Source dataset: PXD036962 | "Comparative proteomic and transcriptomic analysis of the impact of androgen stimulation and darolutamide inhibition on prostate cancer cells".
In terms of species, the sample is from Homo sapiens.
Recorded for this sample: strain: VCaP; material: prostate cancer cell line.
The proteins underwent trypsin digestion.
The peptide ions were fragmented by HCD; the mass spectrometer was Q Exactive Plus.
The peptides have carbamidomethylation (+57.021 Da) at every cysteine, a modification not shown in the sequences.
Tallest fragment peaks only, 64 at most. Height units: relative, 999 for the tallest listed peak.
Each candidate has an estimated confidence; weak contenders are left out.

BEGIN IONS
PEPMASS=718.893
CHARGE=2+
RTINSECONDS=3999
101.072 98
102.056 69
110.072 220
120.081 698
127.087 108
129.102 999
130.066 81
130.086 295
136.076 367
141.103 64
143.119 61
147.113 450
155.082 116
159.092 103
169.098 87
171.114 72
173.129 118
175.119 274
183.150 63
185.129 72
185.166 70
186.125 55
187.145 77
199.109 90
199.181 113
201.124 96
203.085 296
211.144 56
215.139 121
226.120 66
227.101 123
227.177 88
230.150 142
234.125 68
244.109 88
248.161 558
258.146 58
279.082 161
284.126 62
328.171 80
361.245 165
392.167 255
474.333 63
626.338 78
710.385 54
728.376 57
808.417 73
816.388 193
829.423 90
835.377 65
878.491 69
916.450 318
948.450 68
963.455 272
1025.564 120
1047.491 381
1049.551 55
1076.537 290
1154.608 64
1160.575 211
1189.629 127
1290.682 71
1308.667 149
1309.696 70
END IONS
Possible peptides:
1) KGPEFQEFLLTK (99%)
PTMs: none
Intensity explained: 51%
Cleavages seen: 10 of 11
Protein match: Rap1 GTPase-activating protein 1 (RAP1GAP, P47736)
Location: 357-368
Species: Homo sapiens
Marked peaks: {"101.072": "Q immonium", "102.056": "E immonium", "120.081": "F immonium", "129.102": "y1-H2O", "130.086": "y1-NH3", "147.113": "y1", "169.098": "b2-NH3", "186.125": "b2", "230.150": "y2-H2O", "248.161": "y2", "284.126": "int(GPE)", "361.245": "y3", "474.333": "y4", "626.338": "y10(2+)", "710.385": "precursor-NH3(2+)", "816.388": "b7", "878.491": "y7", "963.455": "b8", "1025.564": "y8", "1076.537": "b9", "1154.608": "y9", "1189.629": "b10", "1290.682": "b11", "1308.667": "y11"}